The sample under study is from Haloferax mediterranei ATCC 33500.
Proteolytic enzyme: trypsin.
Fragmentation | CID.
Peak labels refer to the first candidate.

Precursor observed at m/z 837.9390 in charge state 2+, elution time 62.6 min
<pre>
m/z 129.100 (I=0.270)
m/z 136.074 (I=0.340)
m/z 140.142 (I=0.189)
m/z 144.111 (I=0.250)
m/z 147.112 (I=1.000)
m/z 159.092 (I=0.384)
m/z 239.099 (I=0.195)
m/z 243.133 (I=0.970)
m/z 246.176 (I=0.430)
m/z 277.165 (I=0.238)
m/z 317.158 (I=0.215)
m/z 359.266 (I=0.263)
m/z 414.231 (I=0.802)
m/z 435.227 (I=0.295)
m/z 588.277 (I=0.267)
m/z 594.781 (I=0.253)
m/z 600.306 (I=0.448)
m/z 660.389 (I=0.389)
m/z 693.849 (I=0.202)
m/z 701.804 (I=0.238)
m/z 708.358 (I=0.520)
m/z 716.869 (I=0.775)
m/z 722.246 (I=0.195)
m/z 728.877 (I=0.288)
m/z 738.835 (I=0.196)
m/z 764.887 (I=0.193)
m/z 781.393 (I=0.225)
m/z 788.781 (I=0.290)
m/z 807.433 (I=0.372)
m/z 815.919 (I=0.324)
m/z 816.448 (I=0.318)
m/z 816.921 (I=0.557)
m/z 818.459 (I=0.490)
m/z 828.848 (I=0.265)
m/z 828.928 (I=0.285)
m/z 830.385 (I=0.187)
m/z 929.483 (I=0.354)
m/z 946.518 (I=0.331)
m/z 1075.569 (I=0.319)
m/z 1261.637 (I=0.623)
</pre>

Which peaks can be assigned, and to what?
y1 (147.112), y2 (246.176), y3 (359.266), y6 (660.389), y8 (818.459), y9 (946.518), y10 (1075.569), y11 (1261.637), y12++ (716.869), y13++ (781.393), b2 (243.133), b3 (414.231), b4 (600.306), b13++ (764.887), y9-NH3 (929.483), y12-NH3++ (708.358), prec-H2O++ (828.928), imm. W (159.092)

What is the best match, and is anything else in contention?
LEK(carb)WEQGTSVDIVK (prob. 90%)

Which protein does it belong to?
ABC transporter substrate-binding protein (dppA, I3R0P6), residues 251 to 264.

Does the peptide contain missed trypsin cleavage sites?
None.